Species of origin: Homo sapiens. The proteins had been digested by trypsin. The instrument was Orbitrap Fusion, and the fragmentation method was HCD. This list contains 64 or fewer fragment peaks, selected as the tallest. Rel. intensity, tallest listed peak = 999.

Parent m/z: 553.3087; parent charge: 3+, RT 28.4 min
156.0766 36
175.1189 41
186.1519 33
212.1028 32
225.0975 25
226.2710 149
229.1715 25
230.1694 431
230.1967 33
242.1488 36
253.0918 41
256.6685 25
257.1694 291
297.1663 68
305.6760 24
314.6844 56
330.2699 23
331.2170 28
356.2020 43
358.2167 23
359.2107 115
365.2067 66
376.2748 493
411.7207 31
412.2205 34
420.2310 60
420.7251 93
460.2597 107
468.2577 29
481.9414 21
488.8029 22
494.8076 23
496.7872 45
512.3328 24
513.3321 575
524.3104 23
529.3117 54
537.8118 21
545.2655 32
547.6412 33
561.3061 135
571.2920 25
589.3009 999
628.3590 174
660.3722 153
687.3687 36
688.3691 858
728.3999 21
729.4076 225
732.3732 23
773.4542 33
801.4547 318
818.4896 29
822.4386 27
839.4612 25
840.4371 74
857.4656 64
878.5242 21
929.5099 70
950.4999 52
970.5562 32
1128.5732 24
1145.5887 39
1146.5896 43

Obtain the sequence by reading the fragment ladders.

The neutral mass of the precursor (m/z 553.3087, 3+) is 1656.904 Da.

Beginning at water plus a proton (19.018), read the y ions from the C-terminus:
y1 376.2748: +357.2570 = K(+229.16)
y2 513.3321: +137.0573 = H
y3 628.3590: +115.0269 = D
y4 729.4076: +101.0486 = T
y5 857.4656: +128.0580 = Q
y6 970.5562: +113.0906 = L/I
Mass difference, last y ion to MH+: 687.36 = residues not identified by this step

Here is the b series, read from the N-terminus and starting from a proton (1.007):
b1 359.2107: +358.2034 = E with the terminal +229.16
b2 460.2597: +101.0490 = T
b3 589.3009: +129.0412 = E
b4 688.3691: +99.0682 = V
b5 801.4547: +113.0856 = L/I
b6 929.5099: +128.0552 = Q
b8 1145.5887: +216.0788 = a gap that could be D + T, or E + S
From the last b ion to the whole peptide (MH+, less water): 494.31 = a gap that could be H + K(+229.16)

The spectrum matches (tmt)-ETEVLQTDHK(tmt), whose calculated mass is 1656.909 Da. Telling L from I takes more than these masses.

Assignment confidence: 99%
Marked peaks: internal DH-CO 225.0975, tag ion 230.1694, internal LQ 242.1488, internal DH 253.0918, y2^2+ 257.1694, y3-H2O^2+ 305.6760, y3^2+ 314.6844, a1 331.2170, y4-H2O^2+ 356.2020, b1 359.2107, y4^2+ 365.2067, y1 376.2748, y5-H2O^2+ 420.2310, y5-NH3^2+ 420.7251, b2 460.2597, y2 513.3321, a3 561.3061, b3-H2O 571.2920, b3 589.3009, y3 628.3590, a4 660.3722, b4 688.3691, y4 729.4076, a5 773.4542, b5 801.4547, y5-H2O 839.4612, y5-NH3 840.4371, y5 857.4656, b6 929.5099, y6 970.5562, b8 1145.5887, b8 iso1 1146.5896